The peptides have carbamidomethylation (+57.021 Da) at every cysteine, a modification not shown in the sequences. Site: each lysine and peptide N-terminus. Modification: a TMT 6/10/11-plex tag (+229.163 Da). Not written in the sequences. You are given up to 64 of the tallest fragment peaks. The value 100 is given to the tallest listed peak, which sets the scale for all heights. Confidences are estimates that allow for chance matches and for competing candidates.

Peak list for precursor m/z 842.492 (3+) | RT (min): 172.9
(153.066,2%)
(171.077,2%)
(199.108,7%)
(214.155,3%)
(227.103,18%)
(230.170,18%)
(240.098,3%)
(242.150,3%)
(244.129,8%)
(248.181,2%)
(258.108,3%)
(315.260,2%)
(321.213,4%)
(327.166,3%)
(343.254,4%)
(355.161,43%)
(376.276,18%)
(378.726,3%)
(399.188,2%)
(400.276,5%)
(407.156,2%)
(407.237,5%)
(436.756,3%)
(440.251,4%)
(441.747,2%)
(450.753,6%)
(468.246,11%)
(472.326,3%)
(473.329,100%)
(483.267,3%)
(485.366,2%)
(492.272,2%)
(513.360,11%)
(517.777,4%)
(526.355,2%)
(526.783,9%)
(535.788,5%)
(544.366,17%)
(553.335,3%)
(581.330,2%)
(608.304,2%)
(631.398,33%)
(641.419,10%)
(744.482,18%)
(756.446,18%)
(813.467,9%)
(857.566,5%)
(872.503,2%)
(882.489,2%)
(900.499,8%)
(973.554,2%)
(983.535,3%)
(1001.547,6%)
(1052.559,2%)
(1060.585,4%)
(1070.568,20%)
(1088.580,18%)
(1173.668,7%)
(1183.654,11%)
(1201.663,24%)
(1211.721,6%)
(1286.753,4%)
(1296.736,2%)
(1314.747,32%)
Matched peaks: 199.108 internal PE-CO | 214.155 internal LQ-CO | 227.103 internal PE | 230.170 cleaved tag | 240.098 internal EQ-H2O | 242.150 internal LQ | 258.108 internal EQ | 315.260 a1 | 343.254 b1 | 355.161 internal PEQ | 376.276 y1 | 400.276 b2 | 468.246 internal LPEQ | 473.329 y2 | 485.366 a3 | 513.360 b3 | 526.355 y3-H2O | 544.366 y3 | 581.330 internal PEQLL | 631.398 y4 | 641.419 b4 | 744.482 y5 | 756.446 b5 | 813.467 b6 | 857.566 y6 | 872.503 a7 | 882.489 b7-H2O | 900.499 b7 | 973.554 a8 | 983.535 b8-H2O | 1001.547 b8 | 1060.585 a9 | 1070.568 b9-H2O | 1088.580 b9 | 1173.668 a10 | 1183.654 b10-H2O | 1201.663 b10 | 1211.721 y9 | 1286.753 a11 | 1296.736 b11-H2O | 1314.747 b11
Shortlist:
- LGLQDGSTSLLPEQLLSAPK - 99%
Modifications: only the fixed ones
Formula: C107[13C]8H195N25[15N]2O35
Calculated mass: 2524.4518 Da
Intensity explained: 87%
Bond coverage: 17 of 19
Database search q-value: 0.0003
From protein: RAB6-interacting golgin (GORAB, Q5T7V8)
Residues: 51-70
Residues the ladder does not order: P12-Q14

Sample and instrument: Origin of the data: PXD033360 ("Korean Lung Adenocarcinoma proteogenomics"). Organism(s): Homo sapiens. Recorded for this sample: material: lung tissue; clinical group: never-smoker lung adenocarcinoma without EGFR or ALK alteration; extract: tryptic peptides, high-pH reversed-phase fraction, global proteome; fraction: 12. The proteins had been digested by trypsin. Mass spectrometer: Q Exactive. Fragmentation method: HCD.